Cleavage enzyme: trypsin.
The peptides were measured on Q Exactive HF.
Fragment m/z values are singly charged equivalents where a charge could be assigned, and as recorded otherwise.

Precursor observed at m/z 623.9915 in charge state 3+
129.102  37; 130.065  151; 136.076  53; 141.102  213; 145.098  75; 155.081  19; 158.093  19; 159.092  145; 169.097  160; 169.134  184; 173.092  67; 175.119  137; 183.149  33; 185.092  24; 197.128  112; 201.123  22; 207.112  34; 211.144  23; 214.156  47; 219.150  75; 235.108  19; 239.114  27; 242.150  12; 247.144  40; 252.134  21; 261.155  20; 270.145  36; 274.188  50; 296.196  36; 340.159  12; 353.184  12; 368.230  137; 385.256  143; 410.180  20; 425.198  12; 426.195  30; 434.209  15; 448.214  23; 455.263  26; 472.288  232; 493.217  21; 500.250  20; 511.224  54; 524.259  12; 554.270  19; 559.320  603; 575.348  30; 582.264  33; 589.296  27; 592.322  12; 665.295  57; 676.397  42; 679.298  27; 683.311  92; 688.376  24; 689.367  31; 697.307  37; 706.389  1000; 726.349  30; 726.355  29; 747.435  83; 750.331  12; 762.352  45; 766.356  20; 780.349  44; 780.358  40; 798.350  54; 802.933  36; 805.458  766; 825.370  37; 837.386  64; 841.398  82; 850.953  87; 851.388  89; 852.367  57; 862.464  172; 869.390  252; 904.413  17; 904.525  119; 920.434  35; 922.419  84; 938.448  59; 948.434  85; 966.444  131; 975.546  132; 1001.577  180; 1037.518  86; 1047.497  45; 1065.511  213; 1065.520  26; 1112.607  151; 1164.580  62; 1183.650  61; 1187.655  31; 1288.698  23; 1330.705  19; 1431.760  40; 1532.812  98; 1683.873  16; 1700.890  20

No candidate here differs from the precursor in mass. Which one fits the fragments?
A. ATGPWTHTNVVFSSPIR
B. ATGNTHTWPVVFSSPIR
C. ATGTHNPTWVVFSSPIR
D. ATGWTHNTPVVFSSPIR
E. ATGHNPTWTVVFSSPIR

Choice B, ATGNTHTWPVVFSSPIR. Count the b and y ions that match: 11 for A, 17 for B, 15 for C, 13 for D and 12 for E.

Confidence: 99%
Fragment matches:
* 145.098 = a2+
* 155.081 = b2-H2O+
* 158.093 = y1-NH3+
* 159.092 = imm(W)
* 169.134 = internal PV-CO
* 173.092 = b2+
* 175.119 = y1+
* 183.149 = internal PI-CO
* 185.092 = internal SP
* 197.128 = internal PV
* 207.112 = internal FS-CO
* 211.144 = internal PI
* 219.150 = internal VF-CO
* 235.108 = internal FS
* 239.114 = internal TH
* 247.144 = internal VF
* 296.196 = internal PVV
* 340.159 = internal THT
* 368.230 = y3-NH3+
* 385.256 = y3+
* 410.180 = internal GNTH
* 426.195 = b8-H2O++
* 455.263 = y4-NH3+
* 472.288 = y4+
* 524.259 = b10-H2O++
* 554.270 = a6+
* 559.320 = y5+
* 582.264 = b6+
* 665.295 = b7-H2O+
* 683.311 = b7+
* 688.376 = y6-H2O+
* 689.367 = y6-NH3+
* 706.389 = y6+
* 805.458 = y7+
* 841.398 = a8+
* 851.388 = b8-H2O+
* 852.367 = b8-NH3+
* 869.390 = b8+
* 904.525 = y8+
* 938.448 = a9+
* 948.434 = b9-H2O+
* 966.444 = b9+
* 1001.577 = y9+
* 1037.518 = a10+
* 1047.497 = b10-H2O+
* 1065.511 = b10+
* 1164.580 = b11+
* 1187.655 = y10+
* 1288.698 = y11+